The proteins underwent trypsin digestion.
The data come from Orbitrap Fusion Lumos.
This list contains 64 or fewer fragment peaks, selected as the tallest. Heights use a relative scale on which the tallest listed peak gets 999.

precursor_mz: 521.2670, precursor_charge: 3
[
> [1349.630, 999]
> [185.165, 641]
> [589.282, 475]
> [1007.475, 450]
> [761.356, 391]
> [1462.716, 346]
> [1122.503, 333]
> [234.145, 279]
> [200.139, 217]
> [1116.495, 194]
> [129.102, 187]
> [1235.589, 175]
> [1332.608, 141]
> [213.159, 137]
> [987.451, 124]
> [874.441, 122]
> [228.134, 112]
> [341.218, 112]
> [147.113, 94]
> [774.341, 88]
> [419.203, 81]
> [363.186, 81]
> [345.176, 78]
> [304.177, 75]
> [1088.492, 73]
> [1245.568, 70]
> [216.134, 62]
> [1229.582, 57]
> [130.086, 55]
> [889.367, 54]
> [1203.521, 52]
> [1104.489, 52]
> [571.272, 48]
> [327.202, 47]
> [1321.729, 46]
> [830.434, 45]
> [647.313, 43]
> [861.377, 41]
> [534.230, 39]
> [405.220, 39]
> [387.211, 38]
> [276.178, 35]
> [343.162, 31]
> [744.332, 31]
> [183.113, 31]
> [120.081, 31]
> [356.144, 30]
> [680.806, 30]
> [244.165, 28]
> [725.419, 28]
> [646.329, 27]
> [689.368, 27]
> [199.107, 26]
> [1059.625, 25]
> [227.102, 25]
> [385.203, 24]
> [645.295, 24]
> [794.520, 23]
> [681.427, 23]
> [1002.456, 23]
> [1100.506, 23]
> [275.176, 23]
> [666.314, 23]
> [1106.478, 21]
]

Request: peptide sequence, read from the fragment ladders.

The precursor m/z of 521.2670 at charge 3+ translates to a neutral mass of 1560.779 Da.

With water plus a proton (19.018) as the starting point, the y ladder from the C-terminus reads:
y1 147.113: +128.095 = K
y2 234.145: +87.032 = S
y3 363.186: +129.041 = E
y5 589.282: +226.096 = possibly E + P
y? 1007.475: +418.193 = a gap that this step does not resolve
y? 1122.503: +115.028 = D
y? 1235.589: +113.086 = L/I
y? 1349.630: +114.041 = N
y? 1462.716: +113.086 = L/I
Beyond the last y ion, up to the whole peptide (MH+): 99.07 = V

b ions read from the N-terminal end; the starting point is a proton (1.007):
b2 213.159: +212.152 = possibly L/I + V
b3 327.202: +114.043 = N

The steps fix VLNLD<gap 418.193><gap 226.096>ESK, where a mass stands for residues that they leave open. Each L may be isoleucine.

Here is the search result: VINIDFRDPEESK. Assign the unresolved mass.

FRD accounts for the 418.193 gap (calc. 418.196).
PE accounts for the 226.096 gap (calc. 226.095).
Total: 1560.778 Da calculated, 1560.779 Da from the precursor.

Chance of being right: 0.99
Peak identities:
- immonium F, 120.081
- y1-H2O, 129.102
- y1-NH3, 130.086
- y1, 147.113
- a2, 185.165
- int. PE-CO, 199.107
- int. IN-CO, 200.139
- b2, 213.159
- y2-H2O, 216.134
- int. PE, 227.102
- int. IN, 228.134
- y2, 234.145
- int. FR, 304.177
- b3, 327.202
- int. NID, 343.162
- y3-H2O, 345.176
- int. PEE, 356.144
- y3, 363.186
- int. DFR, 419.203
- int. DFRD, 534.230
- y5-H2O, 571.272
- y5, 589.282
- y11-H2O++, 666.314
- y8, 1007.475
- y9-H2O, 1104.489
- y9, 1122.503
- y10, 1235.589
- y11-NH3, 1332.608
- y11, 1349.630
- y12, 1462.716
Likely interfering peptide: LKDFHQLLLNPPK/3 at m/z 521.64, with y2 244.165, y3 341.218, y6 681.427, y9 1059.625, y11 1321.729